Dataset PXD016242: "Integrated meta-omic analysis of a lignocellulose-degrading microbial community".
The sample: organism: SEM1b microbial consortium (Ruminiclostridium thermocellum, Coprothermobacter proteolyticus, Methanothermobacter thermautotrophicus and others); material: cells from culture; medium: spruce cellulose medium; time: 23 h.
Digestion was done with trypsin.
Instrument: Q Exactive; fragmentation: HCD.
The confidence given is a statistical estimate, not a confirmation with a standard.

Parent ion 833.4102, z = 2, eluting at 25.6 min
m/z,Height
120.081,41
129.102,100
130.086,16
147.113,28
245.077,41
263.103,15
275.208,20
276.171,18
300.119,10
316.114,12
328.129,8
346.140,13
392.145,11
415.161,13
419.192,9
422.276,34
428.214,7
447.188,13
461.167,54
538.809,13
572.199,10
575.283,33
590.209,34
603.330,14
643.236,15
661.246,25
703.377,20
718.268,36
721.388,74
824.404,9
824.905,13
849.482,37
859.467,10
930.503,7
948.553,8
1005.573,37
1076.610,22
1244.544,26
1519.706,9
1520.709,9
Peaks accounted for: y1 +K at 147.113, y2 +K at 275.208, y3 +F at 422.276, y6 +PSD at 721.388, y7 +K at 849.482, y8 +V at 948.553, y9 +G at 1005.573, y10 +A at 1076.610, y10++ at 538.809, y11++ +E at 603.330, b3 +[-17.0265]-QSF at 346.140, b4 +D at 461.167, b5 +E at 590.209, b6 +A at 661.246, b7 +G at 718.268, b12 at 1244.544, b14 +FK at 1519.706, y1-H2O at 129.102, y1-NH3 at 130.086, y6-H2O at 703.377, b3-H2O at 328.129, b5-H2O at 572.199, b6-H2O at 643.236, parent-H2O++ at 824.404, DE internal at 245.077, FD internal at 263.103, FK internal at 276.171, PSD internal at 300.119, DEA internal at 316.114, FDE internal at 392.145, KPSD internal at 428.214, PSDF internal at 447.188, PSDFK internal at 575.283, immonium F at 120.081, parent-H2O++ iso1 at 824.905, b14 iso1 at 1520.709
Leading candidate: [-17.0265]-QSFDEAGVKPSDFKK
Conf.: confident, 99%
Precursor error: +0.7 ppm; Bonds covered: 10 of 14; From protein: Phenylacetate--CoA ligase (Cthe_2792, A3DJ62); Protein's organism: Acetivibrio thermocellus; Residues whose order the peaks leave open: Q1-F3, P10-D12